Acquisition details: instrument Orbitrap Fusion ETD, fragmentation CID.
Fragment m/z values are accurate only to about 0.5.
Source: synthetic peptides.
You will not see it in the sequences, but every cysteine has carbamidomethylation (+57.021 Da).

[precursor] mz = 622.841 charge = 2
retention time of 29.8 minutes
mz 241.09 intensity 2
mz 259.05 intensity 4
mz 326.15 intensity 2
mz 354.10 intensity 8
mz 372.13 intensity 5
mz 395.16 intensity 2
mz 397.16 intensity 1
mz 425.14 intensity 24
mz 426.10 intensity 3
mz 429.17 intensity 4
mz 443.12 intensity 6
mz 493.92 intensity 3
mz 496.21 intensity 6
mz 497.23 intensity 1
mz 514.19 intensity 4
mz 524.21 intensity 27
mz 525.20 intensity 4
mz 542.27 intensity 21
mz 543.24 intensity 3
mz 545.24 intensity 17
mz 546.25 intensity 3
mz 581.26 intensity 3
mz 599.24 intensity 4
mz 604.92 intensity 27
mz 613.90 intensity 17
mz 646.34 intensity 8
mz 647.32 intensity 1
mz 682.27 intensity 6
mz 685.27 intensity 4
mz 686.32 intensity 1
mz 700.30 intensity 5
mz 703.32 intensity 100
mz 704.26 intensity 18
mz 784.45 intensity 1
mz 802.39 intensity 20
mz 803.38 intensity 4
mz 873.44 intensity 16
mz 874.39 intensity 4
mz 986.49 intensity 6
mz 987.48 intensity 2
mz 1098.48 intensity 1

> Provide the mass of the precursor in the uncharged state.
The neutral mass is 1243.667 Da, from (m/z − 1.00728) × 2.

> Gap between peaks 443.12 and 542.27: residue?
The peaks are 99.15 apart, matching valine (V) with residue mass 99.07.

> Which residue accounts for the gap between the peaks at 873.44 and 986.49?
The gap is 113.05, which matches leucine or isoleucine (L/I), residue mass 113.08.

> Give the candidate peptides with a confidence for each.
EEIAVGTPSTLK
Chance of being right: 99%

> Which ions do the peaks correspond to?
mz,ion
241.09,b2-H2O
259.05,b2
354.10,b3-H2O
372.13,b3
425.14,b4-H2O
443.12,b4
493.92,y10++
514.19,a5
524.21,b5-H2O
542.27,b5
543.24,b5 13C
545.24,y5
546.25,y5 13C
581.26,b6-H2O
599.24,b6
613.90,p-H2O++
646.34,y6
647.32,y6 13C
682.27,b7-H2O
685.27,y7-H2O
700.30,b7
703.32,y7
704.26,y7 13C
784.45,y8-H2O
802.39,y8
803.38,y8 13C
873.44,y9
874.39,y9 13C
986.49,y10
987.48,y10 13C

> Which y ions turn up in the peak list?
y5, y6, y7, y8, y9 and y10.

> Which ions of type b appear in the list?
b2, b3, b4, b5, b6 and b7.

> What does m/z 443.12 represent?
The peak at m/z 443.12 is the ion b4, which here means the first 4 residues (EEIA), charge 1+.

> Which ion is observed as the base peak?
The signal at m/z 703.32 corresponds to y7, namely the last 7 residues (GTPSTLK), charge 1+.